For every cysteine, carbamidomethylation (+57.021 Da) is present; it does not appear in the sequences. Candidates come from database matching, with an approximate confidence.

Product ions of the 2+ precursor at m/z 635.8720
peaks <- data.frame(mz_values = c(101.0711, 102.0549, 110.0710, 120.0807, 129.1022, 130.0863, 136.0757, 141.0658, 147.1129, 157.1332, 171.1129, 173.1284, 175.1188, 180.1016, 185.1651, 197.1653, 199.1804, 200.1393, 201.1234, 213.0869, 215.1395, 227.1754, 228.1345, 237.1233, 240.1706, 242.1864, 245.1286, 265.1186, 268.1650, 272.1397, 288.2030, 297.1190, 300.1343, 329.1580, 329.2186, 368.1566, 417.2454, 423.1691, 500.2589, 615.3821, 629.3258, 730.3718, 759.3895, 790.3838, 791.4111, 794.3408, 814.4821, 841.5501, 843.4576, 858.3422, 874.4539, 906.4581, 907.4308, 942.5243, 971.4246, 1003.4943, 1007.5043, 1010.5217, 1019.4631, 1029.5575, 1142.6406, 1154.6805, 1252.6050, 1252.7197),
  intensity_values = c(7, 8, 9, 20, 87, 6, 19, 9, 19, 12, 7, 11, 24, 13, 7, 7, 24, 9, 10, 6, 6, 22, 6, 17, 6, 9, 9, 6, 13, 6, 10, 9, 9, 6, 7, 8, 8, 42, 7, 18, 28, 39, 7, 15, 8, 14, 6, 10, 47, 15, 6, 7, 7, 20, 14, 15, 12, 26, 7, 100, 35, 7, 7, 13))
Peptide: KLSVLTPDELR
Probability: 0.99
Molecular formula: C56H99N15O18
Precursor mass error: +0.2 ppm
Intensity explained: 33%
Backbone bonds with an ion: 9 of 10
Order taken from the database: P7-D8
Fragment assignments: y9 = 1029.5575 | y7 = 843.4576 | y6 = 730.3718 | y10 = 1142.6406 | y5 = 629.3258 | y1 = 175.1188 | y8 = 942.5243 | y2 = 288.2030 | b2 = 242.1864 | y3 = 417.2454 | Imm-E = 102.0549 | b3 = 329.2186

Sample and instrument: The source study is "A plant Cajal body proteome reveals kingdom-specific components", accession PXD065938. The analysed material came from Nicotiana benthamiana. Sample conditions: material: leaf nuclear fractions and isolated Cajal bodies; extract: fluorescence-activated sorted nuclei and particles, crosslink reversed; method: label-free, Orbitrap Exploris 480, top20 HCD; pooled peak list. Enzyme: trypsin. Processing: isotope clusters collapsed and converted to charge 1; other peaks left as measured.